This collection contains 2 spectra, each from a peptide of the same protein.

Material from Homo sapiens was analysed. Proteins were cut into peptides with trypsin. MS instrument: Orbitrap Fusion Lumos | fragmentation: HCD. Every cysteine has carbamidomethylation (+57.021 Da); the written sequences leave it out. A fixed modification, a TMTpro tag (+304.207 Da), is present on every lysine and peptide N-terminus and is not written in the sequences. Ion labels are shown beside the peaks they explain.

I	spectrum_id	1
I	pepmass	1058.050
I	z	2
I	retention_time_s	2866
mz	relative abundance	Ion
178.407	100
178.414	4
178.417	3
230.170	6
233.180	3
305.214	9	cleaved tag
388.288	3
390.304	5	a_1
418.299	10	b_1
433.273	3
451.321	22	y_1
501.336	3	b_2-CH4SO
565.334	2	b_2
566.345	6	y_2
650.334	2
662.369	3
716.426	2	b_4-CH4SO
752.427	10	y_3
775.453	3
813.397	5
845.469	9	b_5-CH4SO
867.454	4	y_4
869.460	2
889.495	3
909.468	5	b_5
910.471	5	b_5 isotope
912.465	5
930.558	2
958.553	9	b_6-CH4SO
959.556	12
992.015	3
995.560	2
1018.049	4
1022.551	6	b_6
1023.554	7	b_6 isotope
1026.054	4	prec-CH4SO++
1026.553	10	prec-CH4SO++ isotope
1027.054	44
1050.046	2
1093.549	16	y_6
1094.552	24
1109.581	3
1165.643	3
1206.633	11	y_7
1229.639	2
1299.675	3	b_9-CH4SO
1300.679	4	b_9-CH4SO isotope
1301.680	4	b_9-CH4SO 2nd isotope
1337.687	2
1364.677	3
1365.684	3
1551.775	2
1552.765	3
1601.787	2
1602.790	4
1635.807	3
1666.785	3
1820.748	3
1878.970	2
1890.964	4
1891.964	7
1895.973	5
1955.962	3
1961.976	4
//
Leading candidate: LM[Oxidation]SQELPEDWDK
Estimated confidence: near certain, 99%

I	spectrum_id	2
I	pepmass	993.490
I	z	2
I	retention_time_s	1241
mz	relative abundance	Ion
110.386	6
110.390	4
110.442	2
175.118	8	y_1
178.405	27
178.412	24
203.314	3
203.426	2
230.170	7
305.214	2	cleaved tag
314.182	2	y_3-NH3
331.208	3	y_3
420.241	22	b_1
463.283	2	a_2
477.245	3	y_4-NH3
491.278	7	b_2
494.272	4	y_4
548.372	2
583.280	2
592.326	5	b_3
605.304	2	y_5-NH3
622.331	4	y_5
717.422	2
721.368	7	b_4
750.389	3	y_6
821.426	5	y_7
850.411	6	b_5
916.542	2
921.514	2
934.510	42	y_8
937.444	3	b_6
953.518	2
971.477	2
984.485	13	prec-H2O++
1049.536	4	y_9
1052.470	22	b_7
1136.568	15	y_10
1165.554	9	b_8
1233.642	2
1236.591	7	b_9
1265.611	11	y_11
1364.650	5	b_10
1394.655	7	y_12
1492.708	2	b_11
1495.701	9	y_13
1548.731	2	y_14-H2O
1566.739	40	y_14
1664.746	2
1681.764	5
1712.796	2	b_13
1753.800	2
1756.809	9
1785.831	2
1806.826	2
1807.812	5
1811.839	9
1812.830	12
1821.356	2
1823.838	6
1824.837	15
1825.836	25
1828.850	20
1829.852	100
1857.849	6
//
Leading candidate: DATEESDLAQQYGVR
Estimated confidence: near certain, 99%

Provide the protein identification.
Protein disulfide-isomerase (P4HB, P07237).

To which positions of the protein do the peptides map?
DATEESDLAQQYGVR (83-97), LMSQELPEDWDK (355-366).

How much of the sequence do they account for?
covered=27; length=508 residues; coverage=5%